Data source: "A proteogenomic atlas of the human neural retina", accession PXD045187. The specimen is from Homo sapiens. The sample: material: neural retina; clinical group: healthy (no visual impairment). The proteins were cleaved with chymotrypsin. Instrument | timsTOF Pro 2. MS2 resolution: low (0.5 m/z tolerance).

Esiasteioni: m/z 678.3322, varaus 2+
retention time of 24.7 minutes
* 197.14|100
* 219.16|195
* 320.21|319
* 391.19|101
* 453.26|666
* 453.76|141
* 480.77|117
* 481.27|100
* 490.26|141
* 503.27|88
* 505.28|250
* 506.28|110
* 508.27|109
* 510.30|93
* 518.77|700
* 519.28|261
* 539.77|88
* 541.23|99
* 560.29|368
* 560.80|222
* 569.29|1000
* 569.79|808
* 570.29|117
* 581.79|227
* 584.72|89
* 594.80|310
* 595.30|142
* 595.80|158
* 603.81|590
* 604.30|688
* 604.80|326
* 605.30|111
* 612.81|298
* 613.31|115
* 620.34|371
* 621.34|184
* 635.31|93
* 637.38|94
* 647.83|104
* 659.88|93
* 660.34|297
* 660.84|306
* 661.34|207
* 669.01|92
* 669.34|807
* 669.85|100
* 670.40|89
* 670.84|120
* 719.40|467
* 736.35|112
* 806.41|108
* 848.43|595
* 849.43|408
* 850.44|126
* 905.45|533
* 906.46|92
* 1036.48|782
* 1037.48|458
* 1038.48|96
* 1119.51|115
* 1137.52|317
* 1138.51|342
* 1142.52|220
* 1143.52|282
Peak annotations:
197.14,b2-NH3
219.16,y2
320.21,y3
391.19,b4-NH3
453.26,b9++
490.26,y5-H2O
505.28,b5
506.28,b5 isotope
508.27,y5
518.77,b10++
569.29,b11++
612.81,b12++
620.34,b6
621.34,b6 isotope
637.38,y6
669.34,precursor-H2O++
719.40,b7
736.35,y7
848.43,b8
849.43,b8 isotope
905.45,b9
906.46,b9 isotope
1036.48,b10
1037.48,b10 isotope
1119.51,b11-H2O
1137.52,b11
1142.52,y11
Proposed sequence: GRPPPDVEGMTSL (secure)
Elemental formula: C57H94N16O20S | Precursor mass error: -3.9 ppm | Bond coverage: 9 of 12 | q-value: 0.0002 | Taxon: Homo sapiens | Precursor neutral mass: 1354.650 Da | Residues whose order the peaks leave open: G1-R2